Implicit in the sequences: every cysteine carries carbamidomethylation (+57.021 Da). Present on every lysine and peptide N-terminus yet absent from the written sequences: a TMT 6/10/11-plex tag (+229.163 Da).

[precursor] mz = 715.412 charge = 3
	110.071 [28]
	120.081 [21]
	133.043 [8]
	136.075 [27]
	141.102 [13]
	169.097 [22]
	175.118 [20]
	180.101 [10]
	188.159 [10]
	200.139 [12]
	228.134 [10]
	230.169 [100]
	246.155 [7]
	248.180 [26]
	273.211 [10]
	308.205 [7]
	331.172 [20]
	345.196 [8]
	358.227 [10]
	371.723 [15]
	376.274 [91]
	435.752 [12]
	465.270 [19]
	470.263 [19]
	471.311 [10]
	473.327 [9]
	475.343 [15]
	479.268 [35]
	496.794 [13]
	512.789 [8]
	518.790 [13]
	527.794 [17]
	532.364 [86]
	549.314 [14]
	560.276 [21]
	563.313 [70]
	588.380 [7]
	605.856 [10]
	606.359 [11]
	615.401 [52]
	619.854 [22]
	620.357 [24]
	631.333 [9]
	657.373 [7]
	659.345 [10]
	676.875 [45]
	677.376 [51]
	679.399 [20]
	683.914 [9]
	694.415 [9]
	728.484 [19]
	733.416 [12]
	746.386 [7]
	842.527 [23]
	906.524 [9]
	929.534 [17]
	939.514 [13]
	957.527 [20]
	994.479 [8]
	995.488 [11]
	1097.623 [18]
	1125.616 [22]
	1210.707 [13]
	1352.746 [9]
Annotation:
mz,ion
376.274,y1
475.343,y2
532.364,y3
679.399,y4
906.524,y6
371.723,b5 2+
435.752,b7 2+
957.527,b8
479.268,b8 2+
527.794,b9 2+
1125.616,b10
563.313,b10 2+
619.854,b11 2+
1352.746,b12
676.875,b12 2+
733.416,b13 2+
615.401,y4-CH4SO
728.484,y5-CH4SO
842.527,y6-CH4SO
657.373,y11-H2O 2+
939.514,b8-H2O
470.263,b8-H2O 2+
518.790,b9-H2O 2+
929.534,a8
1097.623,a10
141.102,int PA-CO
169.097,int PA
200.139,int IN-CO
228.134,int IN
230.169,cleaved tag
620.357,b11 2+ 13C
677.376,b12 2+ 13C
Leading candidate: RGGLEAGSPAINLM[Oxidation]GVK (confident)
Modifications: oxidation on M14 | Chemical formula: C87[13C]8H164N24[15N]2O27S | Theoretical neutral mass: 2143.2189 Da | Matched intensity: 69% | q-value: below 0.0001 | Protein match: Protein mono-ADP-ribosyltransferase PARP9 (Parp9, Q8CAS9) | Taxon: Mus musculus | Precursor neutral mass: 2143.214 Da | Residues the ladder does not order: R1-E5, A6-G7

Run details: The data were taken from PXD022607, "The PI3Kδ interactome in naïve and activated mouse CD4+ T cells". Origin (species): Mus musculus. The sample: material: CD4+ T cell blasts; extract: streptavidin affinity purification; mixed: p110δ-AviTag vs control pull-down, unstimulated vs TCR-stimulated. Digested with trypsin. Instrument used: Q Exactive Plus. Fragmentation used: HCD.